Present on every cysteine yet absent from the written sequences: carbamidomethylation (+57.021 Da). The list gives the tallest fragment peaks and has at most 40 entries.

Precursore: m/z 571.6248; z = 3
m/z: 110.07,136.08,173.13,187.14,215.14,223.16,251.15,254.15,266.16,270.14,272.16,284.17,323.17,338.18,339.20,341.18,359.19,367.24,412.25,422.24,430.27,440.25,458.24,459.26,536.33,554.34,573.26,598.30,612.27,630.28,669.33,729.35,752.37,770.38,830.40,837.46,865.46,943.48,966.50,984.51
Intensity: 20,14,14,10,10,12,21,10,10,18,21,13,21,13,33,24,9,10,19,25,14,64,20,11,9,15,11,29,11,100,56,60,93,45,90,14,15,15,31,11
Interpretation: HLSPYATLTVGDSSHK (very strong)
Modified residues: none; Formula: C75H117N21O25; Calculated mass: 1711.8529 Da; Error: -0.2 ppm; Observed mass: 1711.853 Da
Marked peaks: y6 630.28, b7-H2O 752.37, y8 830.40, y7 729.35, b6 669.33, b7 770.38, b9-H2O 966.50, b5 598.30, b2 251.15, y4 458.24, immonium H 110.07, b8-H2O 865.46, y9 943.48, immonium Y 136.08, b3 338.18, y2 284.17, a2 223.16, y5 573.26, y6-H2O 612.27, b9 984.51, TL internal 215.14, TL-CO internal 187.14, y2-H2O 266.16

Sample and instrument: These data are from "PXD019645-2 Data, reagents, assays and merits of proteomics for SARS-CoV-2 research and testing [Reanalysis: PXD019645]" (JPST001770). Enzyme: trypsin. Instrument | Orbitrap Fusion Lumos.